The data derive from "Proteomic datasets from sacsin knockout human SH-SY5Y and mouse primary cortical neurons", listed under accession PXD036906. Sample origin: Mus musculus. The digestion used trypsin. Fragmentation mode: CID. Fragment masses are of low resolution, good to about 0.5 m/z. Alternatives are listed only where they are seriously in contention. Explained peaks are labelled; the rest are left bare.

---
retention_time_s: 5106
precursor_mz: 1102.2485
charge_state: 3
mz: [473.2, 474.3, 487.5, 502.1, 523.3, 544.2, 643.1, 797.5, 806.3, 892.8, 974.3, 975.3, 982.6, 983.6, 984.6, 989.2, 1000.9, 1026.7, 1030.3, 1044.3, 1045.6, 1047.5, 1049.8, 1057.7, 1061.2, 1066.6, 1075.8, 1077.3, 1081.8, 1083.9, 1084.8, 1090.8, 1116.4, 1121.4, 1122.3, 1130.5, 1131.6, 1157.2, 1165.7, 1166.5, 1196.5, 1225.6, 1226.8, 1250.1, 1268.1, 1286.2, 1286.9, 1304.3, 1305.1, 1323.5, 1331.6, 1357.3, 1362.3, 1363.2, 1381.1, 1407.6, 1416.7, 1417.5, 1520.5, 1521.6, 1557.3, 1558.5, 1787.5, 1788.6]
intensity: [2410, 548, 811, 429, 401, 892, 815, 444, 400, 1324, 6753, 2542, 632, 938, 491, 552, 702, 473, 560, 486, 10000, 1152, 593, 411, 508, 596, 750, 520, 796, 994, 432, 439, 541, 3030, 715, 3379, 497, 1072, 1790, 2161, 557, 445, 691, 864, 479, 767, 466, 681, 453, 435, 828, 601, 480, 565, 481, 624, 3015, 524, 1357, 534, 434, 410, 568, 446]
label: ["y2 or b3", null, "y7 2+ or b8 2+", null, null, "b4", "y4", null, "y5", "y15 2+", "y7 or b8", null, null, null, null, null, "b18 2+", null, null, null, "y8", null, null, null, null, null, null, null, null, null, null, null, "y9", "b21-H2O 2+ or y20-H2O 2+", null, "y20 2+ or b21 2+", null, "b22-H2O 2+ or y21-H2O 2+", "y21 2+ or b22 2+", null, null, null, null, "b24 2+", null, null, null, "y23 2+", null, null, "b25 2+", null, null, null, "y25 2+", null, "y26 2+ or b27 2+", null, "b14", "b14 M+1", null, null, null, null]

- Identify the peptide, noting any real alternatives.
  * (+229.16)-ATAAPGYIAPGYGTPYGYSTAAPAYGLPK(+229.16) (prob. 99%)